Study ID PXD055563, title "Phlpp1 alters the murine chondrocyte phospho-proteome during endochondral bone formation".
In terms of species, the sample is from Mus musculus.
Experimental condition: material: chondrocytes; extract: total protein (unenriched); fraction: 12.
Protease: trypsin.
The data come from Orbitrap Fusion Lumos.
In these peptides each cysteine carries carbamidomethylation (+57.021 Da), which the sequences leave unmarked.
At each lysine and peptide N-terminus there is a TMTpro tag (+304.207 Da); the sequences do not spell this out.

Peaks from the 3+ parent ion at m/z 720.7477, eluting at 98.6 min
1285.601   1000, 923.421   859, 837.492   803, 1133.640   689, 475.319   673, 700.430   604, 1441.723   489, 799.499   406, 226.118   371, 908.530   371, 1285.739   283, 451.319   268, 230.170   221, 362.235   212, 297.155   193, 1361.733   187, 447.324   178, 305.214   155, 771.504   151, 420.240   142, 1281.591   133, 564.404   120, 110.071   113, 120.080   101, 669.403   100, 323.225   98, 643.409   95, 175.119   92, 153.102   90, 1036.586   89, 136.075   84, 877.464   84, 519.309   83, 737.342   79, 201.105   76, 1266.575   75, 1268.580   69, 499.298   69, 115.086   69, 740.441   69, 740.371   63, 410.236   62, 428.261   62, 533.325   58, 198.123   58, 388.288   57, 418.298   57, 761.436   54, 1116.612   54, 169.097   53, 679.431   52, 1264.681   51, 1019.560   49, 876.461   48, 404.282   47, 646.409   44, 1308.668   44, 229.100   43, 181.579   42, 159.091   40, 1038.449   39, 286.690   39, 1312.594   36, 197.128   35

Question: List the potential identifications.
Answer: GIPAGVPMPQAPAGLAGPVR (0.99)

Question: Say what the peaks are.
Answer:
169.097: int PA
175.119: y1
197.128: int VP
198.123: int PQ-CO
201.105: int PM-CO
226.118: int PQ
229.100: int PM
297.155: int PQA
305.214: whole tag
362.235: b1
410.236: int PAGLA
428.261: y4
447.324: a2
475.319: b2
499.298: y5
643.409: b4
669.403: y7
700.430: b5
740.441: y8
771.504: a6
799.499: b6
837.492: y9
908.530: y10
1019.560: y11-NH3
1036.586: y11
1116.612: y12-NH3
1133.640: y12
1264.681: y13
1361.733: y14

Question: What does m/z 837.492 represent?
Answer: The peak at m/z 837.492 is assigned to y9, which represents the last 9 residues (PAGLAGPVR), charge 1+.

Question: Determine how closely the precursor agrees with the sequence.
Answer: Using the theoretical m/z of 720.7476, one obtains an error of +0.1 ppm.